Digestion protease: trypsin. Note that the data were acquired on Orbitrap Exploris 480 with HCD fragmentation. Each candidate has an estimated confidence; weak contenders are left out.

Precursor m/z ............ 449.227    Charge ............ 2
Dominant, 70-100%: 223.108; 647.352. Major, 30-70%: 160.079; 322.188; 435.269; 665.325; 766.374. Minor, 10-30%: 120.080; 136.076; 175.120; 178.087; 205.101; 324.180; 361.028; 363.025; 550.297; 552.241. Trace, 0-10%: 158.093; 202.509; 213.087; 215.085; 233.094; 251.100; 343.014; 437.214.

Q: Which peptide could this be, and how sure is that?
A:
#1 SYPDFLR (95%)

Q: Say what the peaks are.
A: imm F at 120.080 | imm Y at 136.076 | y1-NH3 at 158.093 | y1 at 175.120 | int(PD) at 213.087 | a2 at 223.108 | b2-H2O at 233.094 | b2 at 251.100 | y5++ at 324.180 | y3 at 435.269 | y4 at 550.297 | y5 at 647.352